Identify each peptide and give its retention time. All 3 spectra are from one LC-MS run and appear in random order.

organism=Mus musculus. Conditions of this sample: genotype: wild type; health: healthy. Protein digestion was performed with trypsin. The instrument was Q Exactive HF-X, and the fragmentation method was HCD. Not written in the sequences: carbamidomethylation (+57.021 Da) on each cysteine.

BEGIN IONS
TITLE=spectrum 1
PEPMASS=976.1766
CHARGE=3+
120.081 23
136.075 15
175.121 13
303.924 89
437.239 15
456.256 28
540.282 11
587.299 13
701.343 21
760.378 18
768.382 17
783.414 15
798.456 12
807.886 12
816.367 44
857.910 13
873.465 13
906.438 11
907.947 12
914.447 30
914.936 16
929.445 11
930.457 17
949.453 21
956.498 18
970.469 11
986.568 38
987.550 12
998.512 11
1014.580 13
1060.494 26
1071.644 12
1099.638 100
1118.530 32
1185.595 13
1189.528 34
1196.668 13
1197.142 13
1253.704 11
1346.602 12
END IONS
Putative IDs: {"RVPFMELIIPGITNGVEMLN(deam)NMPSPR": "probable, 90%", "RVPFMELIIPGITNGVEMLNN(deam)MPSPR": "outside chance, 5%"}
Same sequence; the site is what is uncertain.
Ions assigned (first sequence): 120.081 -> immonium F, 175.121 -> y1, 437.239 -> b7++, 456.256 -> y4, 587.299 -> y5, 701.343 -> y6, 760.378 -> b6, 816.367 -> y7, 873.465 -> b7, 914.447 -> y17++, 929.445 -> y8, 986.568 -> b8, 1060.494 -> y9, 1071.644 -> a9, 1099.638 -> b9, 1189.528 -> y10, 1196.668 -> b10, 1253.704 -> b11
RT (min): 122.1

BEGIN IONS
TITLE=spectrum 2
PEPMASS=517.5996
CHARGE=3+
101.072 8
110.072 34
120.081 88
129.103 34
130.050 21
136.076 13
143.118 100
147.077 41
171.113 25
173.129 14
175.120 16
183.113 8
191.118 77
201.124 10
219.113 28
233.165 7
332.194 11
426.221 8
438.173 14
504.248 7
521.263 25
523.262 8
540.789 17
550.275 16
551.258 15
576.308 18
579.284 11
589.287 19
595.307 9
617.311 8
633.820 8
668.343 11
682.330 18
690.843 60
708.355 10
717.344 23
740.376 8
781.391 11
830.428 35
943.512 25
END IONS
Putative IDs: {"AVNDAHLLQYNHR": "secure, 99%"}
Ions assigned: 101.072 -> immonium Q, 110.072 -> immonium H, 136.076 -> immonium Y, 143.118 -> a2, 171.113 -> b2, 175.120 -> y1, 426.221 -> y3, 438.173 -> NDAH internal, 540.789 -> y8++, 576.308 -> y9++, 589.287 -> y4, 633.820 -> y10++, 682.330 -> y11-NH3++, 690.843 -> y11++, 717.344 -> y5, 740.376 -> y12++, 830.428 -> y6, 943.512 -> y7
RT (min): 52.7

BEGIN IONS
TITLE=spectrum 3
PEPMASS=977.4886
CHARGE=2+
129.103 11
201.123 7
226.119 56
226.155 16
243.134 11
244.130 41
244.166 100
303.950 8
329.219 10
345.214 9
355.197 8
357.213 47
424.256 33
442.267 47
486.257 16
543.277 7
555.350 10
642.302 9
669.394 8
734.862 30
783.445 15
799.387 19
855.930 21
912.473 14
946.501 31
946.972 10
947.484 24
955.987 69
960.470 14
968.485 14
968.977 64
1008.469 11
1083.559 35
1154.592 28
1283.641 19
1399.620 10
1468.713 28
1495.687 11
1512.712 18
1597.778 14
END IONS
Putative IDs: {"(carb)-SLLEGQEAHYNNLPTPK": "probable, 90%"}
Ions assigned: 129.103 -> y1-H2O, 226.119 -> b2-H2O, 226.155 -> y2-H2O, 243.134 -> LE internal, 244.130 -> b2, 244.166 -> y2, 329.219 -> a3, 345.214 -> y3, 357.213 -> b3, 424.256 -> y4-H2O, 442.267 -> y4, 486.257 -> b4, 543.277 -> b5, 555.350 -> y5, 669.394 -> y6, 734.862 -> y13++, 783.445 -> y7, 799.387 -> y14++, 855.930 -> y15++, 912.473 -> y16++, 946.501 -> y8, 968.485 -> precursor-H2O++, 968.977 -> precursor-NH3++, 1008.469 -> b9, 1083.559 -> y9, 1154.592 -> y10, 1283.641 -> y11, 1399.620 -> b12, 1468.713 -> y13, 1495.687 -> b13-NH3, 1512.712 -> b13, 1597.778 -> y14
RT (min): 78.3